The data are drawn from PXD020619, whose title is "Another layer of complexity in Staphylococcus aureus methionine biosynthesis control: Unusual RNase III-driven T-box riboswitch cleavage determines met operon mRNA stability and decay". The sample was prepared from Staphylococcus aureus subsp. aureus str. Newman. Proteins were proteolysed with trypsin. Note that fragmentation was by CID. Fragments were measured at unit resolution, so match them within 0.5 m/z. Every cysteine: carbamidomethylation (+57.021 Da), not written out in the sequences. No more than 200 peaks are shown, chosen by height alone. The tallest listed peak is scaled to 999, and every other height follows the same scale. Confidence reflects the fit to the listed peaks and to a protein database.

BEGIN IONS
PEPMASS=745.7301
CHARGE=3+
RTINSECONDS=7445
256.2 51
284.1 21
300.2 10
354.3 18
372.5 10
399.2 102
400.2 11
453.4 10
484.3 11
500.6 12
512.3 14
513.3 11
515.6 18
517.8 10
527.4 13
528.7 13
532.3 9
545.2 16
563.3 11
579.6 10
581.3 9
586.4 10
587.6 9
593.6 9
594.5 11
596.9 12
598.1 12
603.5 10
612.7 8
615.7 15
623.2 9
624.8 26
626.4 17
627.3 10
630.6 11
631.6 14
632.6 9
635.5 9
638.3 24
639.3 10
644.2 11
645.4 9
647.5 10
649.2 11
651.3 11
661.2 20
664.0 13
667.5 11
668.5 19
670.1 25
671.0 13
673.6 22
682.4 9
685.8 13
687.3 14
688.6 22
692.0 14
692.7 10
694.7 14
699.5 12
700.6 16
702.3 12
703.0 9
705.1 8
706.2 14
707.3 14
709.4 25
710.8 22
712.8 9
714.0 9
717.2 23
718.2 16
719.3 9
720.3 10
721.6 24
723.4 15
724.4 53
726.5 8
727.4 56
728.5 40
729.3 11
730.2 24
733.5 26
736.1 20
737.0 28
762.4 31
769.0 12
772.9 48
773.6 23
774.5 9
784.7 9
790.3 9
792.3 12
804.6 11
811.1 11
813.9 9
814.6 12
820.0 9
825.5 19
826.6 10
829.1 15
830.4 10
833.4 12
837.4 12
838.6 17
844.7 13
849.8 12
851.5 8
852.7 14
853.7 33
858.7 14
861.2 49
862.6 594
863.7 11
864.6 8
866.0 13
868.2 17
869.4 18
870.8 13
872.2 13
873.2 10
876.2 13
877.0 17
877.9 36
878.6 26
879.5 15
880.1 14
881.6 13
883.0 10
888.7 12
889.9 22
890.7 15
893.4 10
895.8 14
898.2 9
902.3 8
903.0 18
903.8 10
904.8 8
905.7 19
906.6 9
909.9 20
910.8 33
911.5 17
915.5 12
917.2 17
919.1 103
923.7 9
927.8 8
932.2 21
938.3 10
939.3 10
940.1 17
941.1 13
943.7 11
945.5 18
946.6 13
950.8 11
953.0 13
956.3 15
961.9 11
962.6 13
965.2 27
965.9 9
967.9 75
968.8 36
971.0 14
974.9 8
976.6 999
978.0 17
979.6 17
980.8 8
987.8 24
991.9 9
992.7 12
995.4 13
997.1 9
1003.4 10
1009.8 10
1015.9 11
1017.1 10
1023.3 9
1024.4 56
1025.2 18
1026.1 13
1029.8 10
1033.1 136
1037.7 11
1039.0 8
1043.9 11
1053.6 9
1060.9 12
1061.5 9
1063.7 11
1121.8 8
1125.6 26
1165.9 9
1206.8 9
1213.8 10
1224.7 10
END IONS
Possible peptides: {"AEVVYEPNHK[+8.0142]HTTVQPLEK[+8.0142]": 0.45, "AEVVYEPNHK[+8.0142]HTTVQPIEK[+8.0142]": 0.45}
Leucine and isoleucine cannot be told apart here.
Precursor neutral mass: 2234.168 Da
Fragment annotation (top candidate):
y2 +EK[+8.0142]	284.1
y6	721.6
y12(2+)	724.4
y13(2+) +P	772.9
y15(2+) +YE	919.1
b4	399.2
b17(2+)	976.6
b15-H2O(2+)	862.6
b4 isotope	400.2